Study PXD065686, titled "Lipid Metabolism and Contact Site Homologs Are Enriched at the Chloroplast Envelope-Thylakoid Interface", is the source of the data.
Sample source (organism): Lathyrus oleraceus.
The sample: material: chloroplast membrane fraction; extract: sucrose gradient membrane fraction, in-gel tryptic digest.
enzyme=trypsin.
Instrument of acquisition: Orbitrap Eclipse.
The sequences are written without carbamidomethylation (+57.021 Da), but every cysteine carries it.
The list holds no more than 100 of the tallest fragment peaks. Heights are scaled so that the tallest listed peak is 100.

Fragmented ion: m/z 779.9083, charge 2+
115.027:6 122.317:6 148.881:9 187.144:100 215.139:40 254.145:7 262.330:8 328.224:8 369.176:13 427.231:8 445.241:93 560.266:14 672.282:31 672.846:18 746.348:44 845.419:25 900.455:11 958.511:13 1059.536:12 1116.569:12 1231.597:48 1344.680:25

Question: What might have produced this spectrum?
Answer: TILDGTLVWDPSNK (99%)

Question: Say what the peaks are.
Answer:
y4: 445.24
y5: 560.27
y6: 746.35
y7: 845.42
y10: 1116.57
y11: 1231.60
y12: 1344.68
y12^2: 672.85
b2: 215.14
b3: 328.22
y4-18: 427.23
a2: 187.14

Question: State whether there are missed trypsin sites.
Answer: It has none.

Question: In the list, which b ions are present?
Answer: b2 and b3.

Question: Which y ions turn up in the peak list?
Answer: y4, y5, y6, y7, y10, y11 and y12.

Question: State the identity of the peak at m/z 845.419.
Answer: Ion y7 is the peak at m/z 845.419: the last 7 residues (VWDPSNK), charge 1+.